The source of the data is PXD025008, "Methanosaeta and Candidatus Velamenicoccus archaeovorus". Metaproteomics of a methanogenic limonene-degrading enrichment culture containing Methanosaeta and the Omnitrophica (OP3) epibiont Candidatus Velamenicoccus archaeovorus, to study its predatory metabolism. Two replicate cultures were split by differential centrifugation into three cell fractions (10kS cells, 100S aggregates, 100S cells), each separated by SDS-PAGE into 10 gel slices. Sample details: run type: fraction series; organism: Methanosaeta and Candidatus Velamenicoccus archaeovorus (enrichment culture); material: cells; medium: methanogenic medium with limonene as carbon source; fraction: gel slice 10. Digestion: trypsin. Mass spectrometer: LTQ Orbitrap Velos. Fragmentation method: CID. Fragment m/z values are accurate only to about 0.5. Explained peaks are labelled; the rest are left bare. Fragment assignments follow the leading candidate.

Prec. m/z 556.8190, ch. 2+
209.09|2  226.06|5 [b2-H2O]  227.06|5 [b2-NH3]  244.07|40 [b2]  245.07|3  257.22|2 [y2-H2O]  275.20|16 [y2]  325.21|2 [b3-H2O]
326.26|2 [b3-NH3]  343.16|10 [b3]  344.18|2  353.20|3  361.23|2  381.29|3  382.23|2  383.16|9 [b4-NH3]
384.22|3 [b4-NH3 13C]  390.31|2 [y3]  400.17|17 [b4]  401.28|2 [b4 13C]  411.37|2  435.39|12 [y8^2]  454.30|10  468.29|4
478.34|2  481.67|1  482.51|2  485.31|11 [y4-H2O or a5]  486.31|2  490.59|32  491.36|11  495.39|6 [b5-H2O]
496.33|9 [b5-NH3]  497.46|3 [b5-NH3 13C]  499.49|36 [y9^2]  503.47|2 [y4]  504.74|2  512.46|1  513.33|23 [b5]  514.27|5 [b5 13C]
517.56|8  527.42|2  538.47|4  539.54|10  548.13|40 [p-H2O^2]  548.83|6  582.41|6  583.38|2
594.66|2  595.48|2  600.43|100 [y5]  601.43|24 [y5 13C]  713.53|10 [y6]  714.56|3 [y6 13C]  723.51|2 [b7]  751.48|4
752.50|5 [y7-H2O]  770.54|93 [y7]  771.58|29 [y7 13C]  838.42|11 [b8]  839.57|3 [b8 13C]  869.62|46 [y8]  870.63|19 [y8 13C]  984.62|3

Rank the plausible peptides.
{"DQVGIPLDKK": "high"}

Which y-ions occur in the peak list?
y2, y3, y4, y5, y6, y7, y8 and y9.